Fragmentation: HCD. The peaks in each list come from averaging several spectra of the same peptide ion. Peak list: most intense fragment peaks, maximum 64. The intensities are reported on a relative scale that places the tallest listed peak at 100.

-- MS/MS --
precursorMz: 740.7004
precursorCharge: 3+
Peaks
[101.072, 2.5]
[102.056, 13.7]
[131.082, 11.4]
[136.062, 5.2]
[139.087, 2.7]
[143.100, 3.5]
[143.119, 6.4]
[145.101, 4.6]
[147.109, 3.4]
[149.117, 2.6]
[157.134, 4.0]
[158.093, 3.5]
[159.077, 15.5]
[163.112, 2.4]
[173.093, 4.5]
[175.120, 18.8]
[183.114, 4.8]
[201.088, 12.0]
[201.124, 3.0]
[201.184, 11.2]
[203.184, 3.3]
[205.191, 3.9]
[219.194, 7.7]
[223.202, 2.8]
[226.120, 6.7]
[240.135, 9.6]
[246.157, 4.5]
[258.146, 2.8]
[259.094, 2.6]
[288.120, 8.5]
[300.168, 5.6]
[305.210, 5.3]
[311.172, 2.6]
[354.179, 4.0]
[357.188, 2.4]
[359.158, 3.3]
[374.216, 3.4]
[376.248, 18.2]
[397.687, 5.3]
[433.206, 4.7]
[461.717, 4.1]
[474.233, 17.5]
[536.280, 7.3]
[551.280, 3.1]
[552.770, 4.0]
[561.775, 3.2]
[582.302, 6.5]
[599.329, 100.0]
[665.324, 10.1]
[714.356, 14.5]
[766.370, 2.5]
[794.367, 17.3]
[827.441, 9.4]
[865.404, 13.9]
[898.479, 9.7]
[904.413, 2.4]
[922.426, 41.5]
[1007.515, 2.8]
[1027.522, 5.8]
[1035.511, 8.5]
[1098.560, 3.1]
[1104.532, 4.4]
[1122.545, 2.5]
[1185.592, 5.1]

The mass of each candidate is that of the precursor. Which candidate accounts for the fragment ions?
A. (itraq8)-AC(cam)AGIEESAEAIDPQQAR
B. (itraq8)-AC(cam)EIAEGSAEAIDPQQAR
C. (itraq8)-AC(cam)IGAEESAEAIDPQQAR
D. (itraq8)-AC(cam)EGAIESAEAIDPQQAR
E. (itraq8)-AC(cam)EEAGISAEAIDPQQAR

Choice E, (itraq8)-AC(cam)EEAGISAEAIDPQQAR. The b and y ions that match come to 15 for A, 16 for B, 15 for C, 16 for D and 19 for E.

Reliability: 0.99
Assignments:
ion	m/z
immonium Q	101.072
immonium E	102.056
SA-CO internal	131.082
y1-NH3	158.093
SA internal	159.077
EA-CO internal	173.093
y1	175.120
IS-H2O internal	183.114
EA internal	201.088
IS internal	201.124
PQ internal	226.120
GIS-H2O internal	240.135
y2	246.157
GIS internal	258.146
EE internal	259.094
SAE internal	288.120
y5^2	300.168
intact tag	305.210
PQQ internal	354.179
y3-NH3	357.188
SAEA internal	359.158
y3	374.216
b1	376.248
b2	536.280
y5-NH3	582.302
y5	599.329
b3	665.324
y6	714.356
a4	766.370
b4	794.367
y7	827.441
b5	865.404
y8	898.479
b6-H2O	904.413
b6	922.426
a7	1007.515
y9	1027.522
b7	1035.511
y10	1098.560
b8-H2O	1104.532
b8	1122.545
y11	1185.592